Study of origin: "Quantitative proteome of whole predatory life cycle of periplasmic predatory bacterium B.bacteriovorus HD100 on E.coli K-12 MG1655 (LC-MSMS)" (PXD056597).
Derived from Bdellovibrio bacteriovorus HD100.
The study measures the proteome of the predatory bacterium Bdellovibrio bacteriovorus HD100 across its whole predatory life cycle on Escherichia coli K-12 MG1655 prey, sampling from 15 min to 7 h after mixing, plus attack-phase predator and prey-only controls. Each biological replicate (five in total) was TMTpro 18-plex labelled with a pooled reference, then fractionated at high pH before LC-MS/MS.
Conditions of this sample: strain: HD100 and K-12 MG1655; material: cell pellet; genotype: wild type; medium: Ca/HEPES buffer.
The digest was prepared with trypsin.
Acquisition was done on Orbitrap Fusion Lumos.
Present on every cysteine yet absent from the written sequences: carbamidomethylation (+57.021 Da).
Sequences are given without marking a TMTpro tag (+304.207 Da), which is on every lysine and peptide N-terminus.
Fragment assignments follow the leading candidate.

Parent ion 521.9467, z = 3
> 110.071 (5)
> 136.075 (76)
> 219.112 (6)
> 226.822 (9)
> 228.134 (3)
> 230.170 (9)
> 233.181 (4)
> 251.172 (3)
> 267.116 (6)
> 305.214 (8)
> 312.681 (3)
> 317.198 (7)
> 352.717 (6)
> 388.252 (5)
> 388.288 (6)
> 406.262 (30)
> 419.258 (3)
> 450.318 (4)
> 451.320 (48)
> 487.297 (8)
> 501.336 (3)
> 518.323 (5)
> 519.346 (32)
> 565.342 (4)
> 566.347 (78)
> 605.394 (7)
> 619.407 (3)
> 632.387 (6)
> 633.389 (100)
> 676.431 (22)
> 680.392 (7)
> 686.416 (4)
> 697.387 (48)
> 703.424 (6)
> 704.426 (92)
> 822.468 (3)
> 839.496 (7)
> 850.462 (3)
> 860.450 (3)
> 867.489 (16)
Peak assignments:
487.297	y5
312.681	y6++
680.392	b3
110.071	immonium H
305.214	whole tag
Peptide: FIDMEHGAIAR (confidence 0.90)
Formula: C63[13C]7H111N17[15N]2O19S
Error: -1.1 ppm
Intensity explained: 5%
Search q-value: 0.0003
Precursor neutral mass: 1562.818 Da
Stretches of unproven order: F1-D3, M4-E5, G7-R11